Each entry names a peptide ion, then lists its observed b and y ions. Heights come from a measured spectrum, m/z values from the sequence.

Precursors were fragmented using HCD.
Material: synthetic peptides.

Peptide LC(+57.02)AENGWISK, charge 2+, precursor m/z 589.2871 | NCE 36
<peaks>
pk 147.11 35 <y1>
pk 234.14 100 <y2>
pk 274.12 61 <b2>
pk 345.16 9 <b3>
pk 347.23 49 <y3>
pk 533.31 13 <y4>
pk 590.33 45 <y5>
pk 704.37 12 <y6>
pk 833.42 9 <y7>
pk 904.45 45 <y8>
pk 1064.48 8 <y9>
</peaks>

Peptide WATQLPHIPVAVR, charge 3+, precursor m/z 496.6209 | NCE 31
<peaks>
pk 175.12 7 <y1>
pk 258.12 7 <b2>
pk 271.18 12 <y5²⁺>
pk 274.19 1 <y2>
pk 327.72 1 <y6²⁺>
pk 345.22 4 <y3>
pk 359.17 2 <b3>
pk 396.25 5 <y7²⁺>
pk 417.72 2 <b7²⁺>
pk 444.29 3 <y4>
pk 444.77 26 <y8²⁺>
pk 487.23 1 <b4>
pk 501.32 5 <y9²⁺>
pk 541.35 100 <y5>
pk 565.35 3 <y10²⁺>
pk 572.32 1 <b10²⁺>
pk 600.31 1 <b5>
pk 615.87 15 <y11²⁺>
pk 651.39 17 <y12²⁺>
pk 654.43 15 <y6>
pk 697.37 1 <b6>
pk 791.49 7 <y7>
pk 834.43 2 <b7>
pk 888.54 49 <y8>
pk 1001.63 3 <y9>
</peaks>

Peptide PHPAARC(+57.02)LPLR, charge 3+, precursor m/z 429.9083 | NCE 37
<peaks>
pk 175.12 44 <y1>
pk 235.12 54 <b2>
pk 288.20 2 <y2>
pk 385.26 12 <y3>
pk 443.26 2 <y7²⁺>
pk 478.78 7 <y8²⁺>
pk 498.34 6 <y4>
pk 527.30 100 <y9²⁺>
pk 595.83 6 <y10²⁺>
pk 658.37 9 <y5>
</peaks>

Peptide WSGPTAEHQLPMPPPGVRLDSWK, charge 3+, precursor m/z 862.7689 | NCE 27
<peaks>
pk 147.11 7 <y1>
pk 274.12 5 <b2>
pk 529.29 12 <y9²⁺>
pk 554.26 7 <b10²⁺>
pk 577.82 26 <y10²⁺>
pk 602.79 8 <b11²⁺>
pk 626.35 100 <y11²⁺>
pk 668.31 8 <b12²⁺>
pk 740.39 12 <y13²⁺>
pk 796.93 6 <y14²⁺>
pk 929.49 5 <y16²⁺>
pk 994.44 11 <b9>
pk 1057.58 29 <y9>
pk 1107.52 27 <b10>
pk 1128.58 9 <y20²⁺>
pk 1154.63 42 <y10>
pk 1157.09 21 <y21²⁺>
pk 1200.61 14 <y22²⁺>
pk 1204.57 7 <b11>
pk 1251.68 37 <y11>
pk 1335.61 30 <b12>
pk 1479.78 16 <y13>
</peaks>

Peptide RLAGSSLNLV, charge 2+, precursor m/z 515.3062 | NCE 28
<peaks>
pk 118.09 4 <y1>
pk 231.17 12 <y2>
pk 270.19 1 <b2>
pk 286.66 1 <b6²⁺>
pk 341.23 2 <b3>
pk 343.20 3 <b7²⁺>
pk 345.21 1 <y3>
pk 398.25 1 <b4>
pk 400.22 7 <b8²⁺>
pk 456.77 11 <b9²⁺>
pk 485.28 4 <b5>
pk 572.32 23 <b6>
pk 685.40 26 <b7>
pk 799.44 100 <b8>
pk 912.53 12 <b9>
</peaks>

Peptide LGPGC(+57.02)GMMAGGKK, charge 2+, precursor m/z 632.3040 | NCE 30
<peaks>
pk 147.11 12 <y1>
pk 171.11 3 <b2>
pk 275.21 1 <y2>
pk 325.19 1 <b4>
pk 332.23 1 <y3>
pk 389.25 5 <y4>
pk 460.29 4 <y5>
pk 470.21 3 <y9²⁺>
pk 485.22 1 <b5>
pk 498.72 2 <y10²⁺>
pk 547.25 100 <y11²⁺>
pk 575.76 53 <y12²⁺>
pk 591.33 6 <y6>
pk 722.37 4 <y7>
pk 779.39 17 <y8>
pk 939.42 9 <y9>
pk 996.44 13 <y10>
pk 1093.50 4 <y11>
pk 1150.52 4 <y12>
</peaks>

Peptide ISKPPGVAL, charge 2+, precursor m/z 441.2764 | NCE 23
<peaks>
pk 132.10 26 <y1>
pk 201.12 19 <b2>
pk 203.14 40 <y2>
pk 340.21 4 <b7²⁺>
pk 375.73 22 <b8²⁺>
pk 384.73 3 <y8²⁺>
pk 553.33 22 <y6>
pk 580.35 3 <b6>
pk 679.41 37 <b7>
pk 681.43 48 <y7>
pk 750.45 24 <b8>
pk 768.46 100 <y8>
</peaks>

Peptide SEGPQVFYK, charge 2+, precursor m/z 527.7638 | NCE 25
<peaks>
pk 147.11 8 <y1>
pk 217.08 47 <b2>
pk 274.10 7 <b3>
pk 310.18 9 <y2>
pk 342.69 1 <y5²⁺>
pk 391.22 15 <y6²⁺>
pk 419.73 35 <y7²⁺>
pk 457.24 14 <y3>
pk 484.25 3 <y8²⁺>
pk 499.21 1 <b5>
pk 556.31 8 <y4>
pk 598.28 2 <b6>
pk 684.37 4 <y5>
pk 745.35 2 <b7>
pk 781.42 15 <y6>
pk 838.45 100 <y7>
pk 908.41 2 <b8>
pk 967.49 1 <y8>
</peaks>

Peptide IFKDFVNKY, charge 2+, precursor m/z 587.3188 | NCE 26
<peaks>
pk 182.08 17 <y1>
pk 261.16 33 <b2>
pk 310.18 22 <y2>
pk 389.25 3 <b3>
pk 424.22 21 <y3>
pk 457.24 71 <y7²⁺>
pk 496.78 17 <b8²⁺>
pk 504.28 18 <b4>
pk 523.29 8 <y4>
pk 530.78 68 <y8²⁺>
pk 651.35 9 <b5>
pk 670.36 22 <y5>
pk 750.42 25 <b6>
pk 785.38 52 <y6>
pk 864.46 19 <b7>
pk 913.48 100 <y7>
pk 992.56 7 <b8>
pk 1060.55 33 <y8>
</peaks>

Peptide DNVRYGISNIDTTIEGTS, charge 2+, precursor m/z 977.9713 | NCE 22
<peaks>
pk 207.10 19 <y2>
pk 230.08 5 <b2>
pk 264.12 11 <y3>
pk 329.15 5 <b3>
pk 393.16 76 <y4>
pk 485.25 21 <b4>
pk 506.25 28 <y5>
pk 566.79 4 <b10²⁺>
pk 607.29 24 <y6>
pk 624.30 7 <b11²⁺>
pk 648.31 17 <b5>
pk 674.83 9 <b12²⁺>
pk 705.33 6 <b6>
pk 708.34 13 <y7>
pk 725.35 25 <b13²⁺>
pk 781.89 29 <b14²⁺>
pk 818.42 61 <b7>
pk 823.37 16 <y8>
pk 846.42 85 <b15²⁺>
pk 863.44 7 <y16²⁺>
pk 874.93 43 <b16²⁺>
pk 905.45 15 <b8>
pk 925.45 100 <b17²⁺>
pk 936.45 4 <y9>
pk 1019.49 17 <b9>
pk 1132.57 63 <b10>
pk 1137.53 12 <y11>
pk 1247.60 24 <b11>
pk 1348.65 20 <b12>
pk 1449.70 17 <b13>
pk 1562.78 12 <b14>
</peaks>

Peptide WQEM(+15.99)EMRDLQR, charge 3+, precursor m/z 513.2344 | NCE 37
<peaks>
pk 175.12 100 <y1>
pk 303.18 13 <y2>
pk 344.20 11 <y5²⁺>
pk 409.72 93 <y6²⁺>
pk 416.26 96 <y3>
pk 474.24 25 <y7²⁺>
pk 531.29 37 <y4>
pk 547.76 16 <y8²⁺>
pk 612.28 32 <y9²⁺>
pk 676.31 22 <y10²⁺>
</peaks>

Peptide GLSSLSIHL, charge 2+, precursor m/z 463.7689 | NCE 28
<peaks>
pk 132.10 1 <y1>
pk 171.11 38 <b2>
pk 258.14 9 <b3>
pk 269.16 45 <y2>
pk 291.68 2 <y5²⁺>
pk 345.18 1 <b4>
pk 378.72 4 <y7²⁺>
pk 382.24 7 <y3>
pk 398.22 1 <b8²⁺>
pk 458.26 1 <b5>
pk 469.28 32 <y4>
pk 582.36 25 <y5>
pk 669.39 27 <y6>
pk 756.43 100 <y7>
pk 795.44 1 <b8>
</peaks>

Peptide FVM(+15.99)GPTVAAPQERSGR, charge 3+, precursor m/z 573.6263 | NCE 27
<peaks>
pk 175.12 1 <y1>
pk 238.14 1 <y4²⁺>
pk 247.14 14 <b2>
pk 319.17 1 <y3>
pk 394.18 14 <b3>
pk 415.22 3 <y7²⁺>
pk 450.74 3 <y8²⁺>
pk 451.20 2 <b4>
pk 475.27 1 <y4>
pk 486.25 16 <y9²⁺>
pk 535.79 4 <y10²⁺>
pk 586.31 3 <y11²⁺>
pk 634.84 39 <y12²⁺>
pk 649.30 1 <b6>
pk 663.35 100 <y13²⁺>
pk 736.87 84 <y14²⁺>
pk 748.37 1 <b7>
pk 786.40 4 <y15²⁺>
pk 829.43 1 <y7>
pk 971.50 1 <y9>
</peaks>

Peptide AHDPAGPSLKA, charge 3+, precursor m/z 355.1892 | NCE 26
<peaks>
pk 209.10 27 <b2>
pk 218.15 35 <y2>
pk 246.61 4 <b5²⁺>
pk 258.16 100 <y5²⁺>
pk 286.67 10 <y6²⁺>
pk 324.13 81 <b3>
pk 331.23 14 <y3>
pk 418.27 71 <y4>
pk 421.18 60 <b4>
pk 492.22 15 <b5>
pk 515.32 31 <y5>
pk 549.24 46 <b6>
pk 572.34 25 <y6>
</peaks>